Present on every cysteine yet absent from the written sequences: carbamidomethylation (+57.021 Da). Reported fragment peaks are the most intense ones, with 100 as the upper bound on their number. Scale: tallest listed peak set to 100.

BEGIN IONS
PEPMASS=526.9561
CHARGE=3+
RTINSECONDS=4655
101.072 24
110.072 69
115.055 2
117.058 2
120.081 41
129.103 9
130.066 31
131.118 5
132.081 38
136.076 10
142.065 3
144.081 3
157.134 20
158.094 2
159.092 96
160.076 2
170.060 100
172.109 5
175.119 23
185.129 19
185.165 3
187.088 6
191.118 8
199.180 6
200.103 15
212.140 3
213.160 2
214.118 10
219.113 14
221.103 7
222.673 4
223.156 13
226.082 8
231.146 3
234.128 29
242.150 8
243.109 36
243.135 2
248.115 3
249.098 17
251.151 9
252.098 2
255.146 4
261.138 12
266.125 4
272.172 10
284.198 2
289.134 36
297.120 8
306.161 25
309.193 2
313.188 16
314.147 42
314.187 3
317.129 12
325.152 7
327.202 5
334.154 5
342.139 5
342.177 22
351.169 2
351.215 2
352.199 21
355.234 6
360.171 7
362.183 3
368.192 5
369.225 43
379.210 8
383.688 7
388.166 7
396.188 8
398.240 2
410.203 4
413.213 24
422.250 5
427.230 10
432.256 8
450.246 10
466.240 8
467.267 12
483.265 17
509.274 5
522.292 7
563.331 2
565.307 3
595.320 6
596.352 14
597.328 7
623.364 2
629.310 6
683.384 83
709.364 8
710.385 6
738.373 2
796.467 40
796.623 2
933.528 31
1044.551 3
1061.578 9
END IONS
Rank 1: WFAIQHISLNPPR
Conf.: confident
Also possible: none close
Modifications: none
Elemental formula: C75H111N21O17
Error: -0.1 ppm
Intensity explained: 53%
Cleavages seen: 10 of 12
Source protein: Eosinophil cationic protein (RNASE3, P12724)
Neutral mass: 1577.846 Da
Stretches of unproven order: W1-F2, A3-I4
Fragment ions: immonium W (159.092); y6+ (683.384); immonium H (110.072); y3+ (369.225); immonium F (120.081); y7+ (796.467); y8+ (933.528); a2+ (306.161); immonium Q (101.072); y1+ (175.119); y3-NH3+ (352.199); internal AI-CO (157.134); internal AI (185.129); y4+ (483.265); internal AIQ (313.188); y5+ (596.352); internal FA (219.113); internal HI-CO (223.156); y8++ (467.267); y2+ (272.172); internal AIQH (450.246); internal HI (251.151); y9+ (1061.578); y4-NH3+ (466.240); internal IQH (379.210); internal FA-CO (191.118); internal IQ (242.150); y9-H2O++ (522.292); b6-NH3++ (383.688); b5-NH3+ (629.310); b2+ (334.154); internal QH (266.125); y2-NH3+ (255.146); y9-NH3+ (1044.551); y11++ (623.364); y3-H2O+ (351.215); y1-NH3+ (158.094)

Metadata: In terms of species, the sample is from Homo sapiens. The sample: material: colon tissue; method: LC-MS/MS, Q Exactive HF. Fragmentation: HCD.